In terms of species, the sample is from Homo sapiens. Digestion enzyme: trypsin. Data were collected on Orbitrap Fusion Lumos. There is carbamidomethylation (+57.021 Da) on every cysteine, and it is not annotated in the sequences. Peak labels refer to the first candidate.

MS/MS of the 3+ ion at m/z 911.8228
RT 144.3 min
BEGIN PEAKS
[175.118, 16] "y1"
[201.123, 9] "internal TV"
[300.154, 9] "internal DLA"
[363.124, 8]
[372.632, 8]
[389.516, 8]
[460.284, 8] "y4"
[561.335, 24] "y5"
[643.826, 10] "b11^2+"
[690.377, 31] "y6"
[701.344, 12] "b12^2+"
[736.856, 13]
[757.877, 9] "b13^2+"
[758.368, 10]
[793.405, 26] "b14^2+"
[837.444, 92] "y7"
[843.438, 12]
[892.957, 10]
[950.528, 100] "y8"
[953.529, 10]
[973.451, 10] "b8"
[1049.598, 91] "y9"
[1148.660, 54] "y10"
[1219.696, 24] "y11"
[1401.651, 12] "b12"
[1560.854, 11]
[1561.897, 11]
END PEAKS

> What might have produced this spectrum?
{"IKEDEDDKTVLDLAVVLFETATLR": 0.99}

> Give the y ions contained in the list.
y1, y4, y5, y6, y7, y8, y9, y10 and y11.

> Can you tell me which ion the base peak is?
The m/z 950.528 peak is y8, meaning the last 8 residues (LFETATLR), charge 1+.

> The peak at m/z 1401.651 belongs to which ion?
The peak at m/z 1401.651 comes from b12, that is, the first 12 residues (IKEDEDDKTVLD), charge 1+.